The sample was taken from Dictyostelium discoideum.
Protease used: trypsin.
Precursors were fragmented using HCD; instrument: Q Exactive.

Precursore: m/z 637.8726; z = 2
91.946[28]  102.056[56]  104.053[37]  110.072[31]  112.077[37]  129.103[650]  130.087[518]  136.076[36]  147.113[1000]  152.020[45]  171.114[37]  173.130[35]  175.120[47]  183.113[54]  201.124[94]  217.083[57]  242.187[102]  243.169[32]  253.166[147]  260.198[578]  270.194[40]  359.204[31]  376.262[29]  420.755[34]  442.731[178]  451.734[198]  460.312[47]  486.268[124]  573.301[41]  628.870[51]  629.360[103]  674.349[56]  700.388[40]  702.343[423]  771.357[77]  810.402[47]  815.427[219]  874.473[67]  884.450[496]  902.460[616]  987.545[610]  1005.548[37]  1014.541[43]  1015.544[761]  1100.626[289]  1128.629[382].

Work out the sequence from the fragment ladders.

The 2+ precursor at m/z 637.8726 corresponds to a neutral mass of 1273.731 Da.

y series, C-terminal residue first, counted from water plus a proton (19.018):
y1 147.113: +128.095 = K
y2 260.198: +113.085 = L/I
y4 460.312: +200.114 = a mass that would fit L/I + S, or T + V
y 1005.548: +545.236 = a gap that this step does not resolve
Intact peptide (MH+) less the final y ion: 269.19 = a mass that would fit L/I + R

Reading the b ions from the N-terminus, with a proton (1.007) as the start:
b2 270.194: +269.187 = a mass that would fit L/I + R
b4 486.268: +216.074 = a mass that would fit C + L/I, or D + T, or E + S
b5 573.301: +87.033 = S
b6 702.343: +129.042 = E
b7 815.427: +113.084 = L/I
b8 902.460: +87.033 = S
b9 1015.544: +113.084 = L/I
b10 1128.629: +113.085 = L/I
From the last b ion to the whole peptide (MH+, less water): 128.10 = K

Together the steps give <gap 269.187><gap 216.074>SELSLLK, with each open stretch written as its mass. L is written for L/I.

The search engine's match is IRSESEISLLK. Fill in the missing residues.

Gap 269.187 -> IR (269.185)
Gap 216.074 -> SE (216.075)
Total: 1273.724 Da calculated, 1273.731 Da from the precursor.

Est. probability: 99%
Ion assignments:
imm(E) 102.06
y1-H2O 129.10
y1-NH3 130.09
y1 147.11
int. IS-CO 173.13
int. IS-H2O 183.11
int. IS 201.12
int. SE 217.08
y2-H2O 242.19
y2-NH3 243.17
b2-NH3 253.17
y2 260.20
b2 270.19
b8-H2O++ 442.73
b8++ 451.73
y4 460.31
b4 486.27
b5 573.30
precursor-H2O++ 628.87
precursor-NH3++ 629.36
a6 674.35
b6 702.34
b7 815.43
b8-H2O 884.45
b8 902.46
y9-H2O 987.55
y9 1005.55
b9 1015.54
b10 1128.63